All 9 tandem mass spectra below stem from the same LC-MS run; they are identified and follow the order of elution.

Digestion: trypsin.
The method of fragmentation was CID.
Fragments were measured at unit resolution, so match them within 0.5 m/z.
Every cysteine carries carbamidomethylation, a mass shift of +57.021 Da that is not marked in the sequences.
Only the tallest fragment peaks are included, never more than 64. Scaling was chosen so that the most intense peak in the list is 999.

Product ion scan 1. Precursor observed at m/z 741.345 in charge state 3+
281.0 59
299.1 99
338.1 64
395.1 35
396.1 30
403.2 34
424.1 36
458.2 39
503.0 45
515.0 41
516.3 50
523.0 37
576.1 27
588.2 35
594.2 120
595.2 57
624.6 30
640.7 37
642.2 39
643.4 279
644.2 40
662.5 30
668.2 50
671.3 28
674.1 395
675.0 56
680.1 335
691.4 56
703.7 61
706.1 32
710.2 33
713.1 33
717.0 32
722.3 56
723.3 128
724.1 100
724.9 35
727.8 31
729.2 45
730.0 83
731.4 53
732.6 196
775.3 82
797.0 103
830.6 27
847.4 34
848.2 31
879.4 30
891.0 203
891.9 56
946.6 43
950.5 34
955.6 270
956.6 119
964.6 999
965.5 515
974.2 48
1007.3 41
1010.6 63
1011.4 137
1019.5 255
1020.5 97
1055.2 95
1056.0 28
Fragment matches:
674.1  y_11^2
731.4  y_12^2 +D
797.0  y_13^2 +M
847.4  y_14^2 +T
891.0  y_15^2 +S
955.6  y_16^2 +E
1019.5  y_17^2 +Q
680.1  y_17^3
1055.2  y_18^2 +A
732.6  b_13^2
974.2  b_17^2
Sequence: LAQESTMDTENDKQQLNEK, probability 99%
Modifications: none | Formula: C89H148N26O38S | Share of listed intensity explained: 31% | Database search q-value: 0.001 | Precursor neutral mass: 2221.013 Da

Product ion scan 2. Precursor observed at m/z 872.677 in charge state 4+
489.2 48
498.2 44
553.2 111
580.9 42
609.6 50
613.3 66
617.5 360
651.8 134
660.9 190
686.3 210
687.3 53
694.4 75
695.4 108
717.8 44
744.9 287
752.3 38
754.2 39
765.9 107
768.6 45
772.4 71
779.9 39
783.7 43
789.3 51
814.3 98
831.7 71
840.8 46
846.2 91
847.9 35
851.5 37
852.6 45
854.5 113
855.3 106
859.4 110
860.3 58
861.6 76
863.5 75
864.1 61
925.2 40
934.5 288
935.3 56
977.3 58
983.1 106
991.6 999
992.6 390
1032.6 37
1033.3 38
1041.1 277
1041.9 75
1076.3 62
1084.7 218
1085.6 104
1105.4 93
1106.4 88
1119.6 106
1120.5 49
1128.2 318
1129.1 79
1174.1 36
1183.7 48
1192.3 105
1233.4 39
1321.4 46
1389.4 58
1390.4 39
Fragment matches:
854.5  y_8
772.4  y_15^2
934.5  y_18^2 +QPV
991.6  y_19^2 +N
1041.1  y_20^2 +V
1084.7  y_21^2 +S
1128.2  y_22^2 +S
1192.3  y_23^2 +Q
498.2  b_5
613.3  b_6 +D
814.3  b_8 +SN
977.3  b_9 +Y
1105.4  b_10 +Q
553.2  b_10^2
1233.4  b_11 +Q
660.9  b_12^2 +S
617.5  b_11^2 or y_18-18^3
Sequence: IPSTVDSNYQQSSVNQPVNAMSSQAANARPTPK, probability 90%
Modifications: none | Formula: C145H235N45O53S | Share of listed intensity explained: 48% | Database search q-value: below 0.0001 | Precursor neutral mass: 3486.679 Da

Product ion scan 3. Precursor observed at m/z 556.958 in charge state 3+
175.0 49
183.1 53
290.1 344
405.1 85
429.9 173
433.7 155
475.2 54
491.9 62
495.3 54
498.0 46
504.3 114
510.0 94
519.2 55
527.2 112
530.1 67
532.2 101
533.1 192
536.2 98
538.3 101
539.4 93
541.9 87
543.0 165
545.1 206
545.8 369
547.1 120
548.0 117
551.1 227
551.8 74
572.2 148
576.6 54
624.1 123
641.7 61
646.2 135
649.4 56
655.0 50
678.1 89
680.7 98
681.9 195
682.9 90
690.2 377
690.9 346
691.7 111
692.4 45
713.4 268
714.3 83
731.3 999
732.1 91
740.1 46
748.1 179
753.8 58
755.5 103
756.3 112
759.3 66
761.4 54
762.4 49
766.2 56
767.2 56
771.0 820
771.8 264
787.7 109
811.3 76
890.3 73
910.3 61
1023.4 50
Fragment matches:
175.0  y_1 +R
290.1  y_2 +D
405.1  y_3 +D
533.1  y_4 +K
646.2  y_5 +L
759.3  y_6 +I
429.9  y_7^2 +V
649.4  y_10^2 +FYE
678.1  y_11^2 +G
713.4  y_12^2 +A
771.0  y_13^2 +D
519.2  b_5
811.3  b_7 +YE
910.3  b_8 +V
1023.4  b_9 +I
690.2  b_12^2 +LKD
748.1  b_13^2 +D
551.1  precursor-18^3
Sequence: KDAGFYEVILKDDR, probability 99%
Modifications: none | Formula: C75H117N19O24 | Share of listed intensity explained: 36% | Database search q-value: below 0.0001 | Precursor neutral mass: 1667.852 Da

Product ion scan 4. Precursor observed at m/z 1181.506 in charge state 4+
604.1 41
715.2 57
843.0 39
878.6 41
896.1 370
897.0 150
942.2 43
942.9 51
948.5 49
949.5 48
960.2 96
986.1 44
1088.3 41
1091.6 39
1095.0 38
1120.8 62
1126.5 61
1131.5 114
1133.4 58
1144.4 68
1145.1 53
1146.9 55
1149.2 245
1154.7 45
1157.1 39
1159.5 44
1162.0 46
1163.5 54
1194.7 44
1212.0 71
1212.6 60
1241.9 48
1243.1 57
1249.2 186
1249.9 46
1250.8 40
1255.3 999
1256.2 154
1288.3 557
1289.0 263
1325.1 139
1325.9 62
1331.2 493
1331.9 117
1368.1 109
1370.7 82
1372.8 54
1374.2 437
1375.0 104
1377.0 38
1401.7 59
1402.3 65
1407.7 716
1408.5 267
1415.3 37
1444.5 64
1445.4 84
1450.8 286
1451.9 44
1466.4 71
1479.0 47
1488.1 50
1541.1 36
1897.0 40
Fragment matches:
878.6  y_14^2
1255.3  y_30^3
1288.3  y_31^3 +V
1331.2  y_32^3 +Q
1374.2  y_33^3 +E
1407.7  y_34^3 +T
1450.8  y_35^3 +E
604.1  b_5
960.2  b_8 +EQV
1370.7  b_22^2
1325.1  y_32-18^3
1368.1  y_33-18^3
715.2  b_6-18
1249.2  y_30-18^3 or y_20^2
Sequence: [+42.0106]-SDEETEQVEEQYEEEEEAQEEEVQEEEEVQEEEKPRPK, probability 90%
Modifications: acetylation on the N-terminus | Formula: C193H292N48O90 | Share of listed intensity explained: 52% | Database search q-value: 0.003 | Precursor neutral mass: 4721.995 Da

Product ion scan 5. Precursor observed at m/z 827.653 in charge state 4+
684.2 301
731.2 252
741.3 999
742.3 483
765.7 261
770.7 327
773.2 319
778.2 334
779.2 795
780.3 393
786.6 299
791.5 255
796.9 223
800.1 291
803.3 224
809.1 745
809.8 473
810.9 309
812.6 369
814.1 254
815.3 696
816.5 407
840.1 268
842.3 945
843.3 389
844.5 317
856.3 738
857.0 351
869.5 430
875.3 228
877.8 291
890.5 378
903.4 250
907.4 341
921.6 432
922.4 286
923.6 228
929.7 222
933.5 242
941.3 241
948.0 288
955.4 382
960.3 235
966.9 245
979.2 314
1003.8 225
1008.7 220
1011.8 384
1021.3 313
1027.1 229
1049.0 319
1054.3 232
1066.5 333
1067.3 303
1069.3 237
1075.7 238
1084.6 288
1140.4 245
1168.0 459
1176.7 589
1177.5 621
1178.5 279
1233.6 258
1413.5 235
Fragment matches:
684.2  y_5
741.3  y_6 +G
842.3  y_7 +T
955.4  y_8 +I
1084.6  y_9 +E
948.0  y_17^2
1413.5  b_12
1069.3  b_19^2
1177.5  b_21^2 +SE
1233.6  b_22^2 +I
1011.8  b_18^2 or y_18^2
742.3  y_6 13C
843.3  y_7 13C
Sequence: EVWGTNALVEWQPPKDDGNSEITGYFVQK, probability 90%
Modifications: none | Formula: C150H219N37O48 | Share of listed intensity explained: 25% | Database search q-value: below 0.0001 | Precursor neutral mass: 3306.583 Da

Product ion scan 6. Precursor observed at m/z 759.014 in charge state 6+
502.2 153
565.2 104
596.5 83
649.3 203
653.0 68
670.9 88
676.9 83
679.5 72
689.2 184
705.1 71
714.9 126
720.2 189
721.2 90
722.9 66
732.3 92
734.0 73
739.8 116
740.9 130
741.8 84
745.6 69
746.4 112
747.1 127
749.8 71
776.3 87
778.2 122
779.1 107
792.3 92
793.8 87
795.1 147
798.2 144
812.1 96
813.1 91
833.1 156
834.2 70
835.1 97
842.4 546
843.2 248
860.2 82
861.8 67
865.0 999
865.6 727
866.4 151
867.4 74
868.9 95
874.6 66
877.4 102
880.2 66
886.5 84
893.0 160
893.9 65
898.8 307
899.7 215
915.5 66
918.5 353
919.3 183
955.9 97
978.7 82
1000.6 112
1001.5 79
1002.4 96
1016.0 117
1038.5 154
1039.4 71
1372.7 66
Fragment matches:
565.2  y_5
792.3  y_7 +NL
795.1  y_20^3
918.5  y_23^3 +CPI
670.9  b_12^2
842.4  b_15^2 +VDE
898.8  b_16^2 +I
877.4  b_8-17
866.4  a_8
Sequence: DEGGRHEISPFDVDEICPISLHEMQAHIFHMENLSMDGR, probability 90%
Modifications: only the fixed ones | Formula: C193H294N56O64S4 | Share of listed intensity explained: 20% | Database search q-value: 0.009 | Precursor neutral mass: 4548.040 Da

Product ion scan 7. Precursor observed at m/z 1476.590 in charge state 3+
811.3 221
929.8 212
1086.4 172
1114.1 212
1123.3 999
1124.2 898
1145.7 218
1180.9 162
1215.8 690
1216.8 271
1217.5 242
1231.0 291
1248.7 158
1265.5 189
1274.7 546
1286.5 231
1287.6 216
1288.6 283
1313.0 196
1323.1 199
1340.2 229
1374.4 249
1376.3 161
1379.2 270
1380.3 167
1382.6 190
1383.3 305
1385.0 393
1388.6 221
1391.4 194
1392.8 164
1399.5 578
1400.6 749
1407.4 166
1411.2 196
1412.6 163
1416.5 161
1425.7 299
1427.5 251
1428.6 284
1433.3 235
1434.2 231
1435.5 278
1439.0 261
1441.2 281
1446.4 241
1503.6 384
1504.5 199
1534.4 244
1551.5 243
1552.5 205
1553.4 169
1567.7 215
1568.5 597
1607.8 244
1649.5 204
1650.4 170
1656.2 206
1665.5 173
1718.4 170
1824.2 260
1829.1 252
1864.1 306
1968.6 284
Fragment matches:
1217.5  y_10
1607.8  y_14
1145.7  y_19^2
1231.0  y_21^2 +GN
1274.7  y_22^2 +S
1446.4  y_25^2 +DLD
1503.6  y_26^2 +D
1568.5  y_27^2 +E
1829.1  y_31^2
1968.6  y_33^2 +DY
1385.0  y_35^3 +SE
1439.0  y_36^3 +Y
1411.2  b_23^2
1265.5  y_22-18^2 or a_10
1388.6  y_24^2 or y_12-17
Sequence: LYSEDYDEDYEDDLDSGNWMDSYDSTSNDVHMYLPTK, probability 90%
Modifications: none | Formula: C190H263N43O76S2 | Share of listed intensity explained: 25% | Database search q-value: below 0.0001 | Precursor neutral mass: 4426.748 Da

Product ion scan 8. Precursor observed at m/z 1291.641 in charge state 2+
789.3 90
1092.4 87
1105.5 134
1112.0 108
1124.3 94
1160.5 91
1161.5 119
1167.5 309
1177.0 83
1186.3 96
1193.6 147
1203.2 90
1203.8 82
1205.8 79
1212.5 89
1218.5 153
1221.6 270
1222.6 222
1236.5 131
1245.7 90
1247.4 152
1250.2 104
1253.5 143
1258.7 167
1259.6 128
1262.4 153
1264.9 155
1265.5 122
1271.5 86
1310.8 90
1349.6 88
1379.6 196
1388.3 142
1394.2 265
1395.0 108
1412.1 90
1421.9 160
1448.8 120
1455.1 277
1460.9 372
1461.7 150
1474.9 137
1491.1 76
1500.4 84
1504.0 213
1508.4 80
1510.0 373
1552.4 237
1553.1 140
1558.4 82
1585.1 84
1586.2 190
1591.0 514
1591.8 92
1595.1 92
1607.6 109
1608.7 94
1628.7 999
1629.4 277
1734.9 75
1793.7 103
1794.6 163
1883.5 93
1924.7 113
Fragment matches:
1265.5  y_11
1379.6  y_12 +N
1607.6  y_14 +DI
1793.7  y_15 +W
1924.7  y_16 +M
1112.0  y_19^2 +QGI
789.3  b_7
1203.8  b_10 +WDI
1160.5  y_10-18
1161.5  y_10-17 or y_20^2
1608.7  y_14 13C
Sequence: IFVQGIMWDINSFDQWGVELGK, probability 90%
Modifications: none | Formula: C121H176N28O33S | Share of listed intensity explained: 12% | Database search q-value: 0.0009 | Precursor neutral mass: 2581.267 Da

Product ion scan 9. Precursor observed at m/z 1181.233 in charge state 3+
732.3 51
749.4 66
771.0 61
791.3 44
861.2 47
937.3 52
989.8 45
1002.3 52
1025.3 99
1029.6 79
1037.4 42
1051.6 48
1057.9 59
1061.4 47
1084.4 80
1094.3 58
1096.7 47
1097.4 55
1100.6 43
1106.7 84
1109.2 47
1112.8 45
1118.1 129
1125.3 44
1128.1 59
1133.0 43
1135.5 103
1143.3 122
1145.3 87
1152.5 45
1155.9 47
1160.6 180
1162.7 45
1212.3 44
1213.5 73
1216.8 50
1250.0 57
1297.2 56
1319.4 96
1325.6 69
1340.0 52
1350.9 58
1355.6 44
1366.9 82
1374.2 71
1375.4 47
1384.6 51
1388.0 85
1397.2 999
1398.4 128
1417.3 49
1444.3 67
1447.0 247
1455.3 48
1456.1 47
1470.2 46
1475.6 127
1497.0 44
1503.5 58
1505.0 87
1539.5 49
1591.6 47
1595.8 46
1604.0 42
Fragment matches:
1135.5  y_9
1475.6  y_13
1397.2  y_24^2
1447.0  y_25^2 +V
749.4  b_7
1118.1  b_20^2
1388.0  y_24-18^2
732.3  b_7-17
1025.3  b_18-18^2 or b_18-17^2
Sequence: NGYTTIVPDFFVGQEPWDPAGDWSTFPAWLK, probability 90%
Modifications: none | Formula: C170H229N37O47 | Share of listed intensity explained: 36% | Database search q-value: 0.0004 | Precursor neutral mass: 3540.677 Da